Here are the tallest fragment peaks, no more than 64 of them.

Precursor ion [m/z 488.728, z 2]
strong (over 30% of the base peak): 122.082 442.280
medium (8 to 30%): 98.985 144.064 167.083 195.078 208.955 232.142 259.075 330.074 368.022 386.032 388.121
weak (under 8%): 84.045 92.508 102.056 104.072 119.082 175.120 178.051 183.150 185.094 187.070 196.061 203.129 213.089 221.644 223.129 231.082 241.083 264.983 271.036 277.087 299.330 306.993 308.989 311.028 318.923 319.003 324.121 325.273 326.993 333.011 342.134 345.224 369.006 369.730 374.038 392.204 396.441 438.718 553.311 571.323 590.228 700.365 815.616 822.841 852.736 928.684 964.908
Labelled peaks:
175.12: y1 +R
232.14: y2 +G
345.22: y3 +I
442.28: y4 +P
221.64: y4(2+)
571.32: y5 +E
700.37: y6 +E
277.09: b2 +EM(+15.99)
553.31: y5-H2O
213.09: b2-CH4SO
259.08: b2-H2O
342.13: b3-CH4SO
388.12: b3-H2O
102.06: a1
84.05: E-H2O immonium
Peptide call: EM(+15.99)EEPIGR - confident
PTMs: oxidation on M2; Share of listed intensity explained: 31%; Neutral mass: 975.441 Da; Order not shown by the fragments: E1-M2

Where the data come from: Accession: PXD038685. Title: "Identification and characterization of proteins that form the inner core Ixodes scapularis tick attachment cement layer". Species listed for the study: Ixodes scapularis and Oryctolagus cuniculus. Sample conditions: extract: urea protein extract, trypsin digest. The protein sample was treated with trypsin for digestion. Acquisition was done on Q Exactive HF.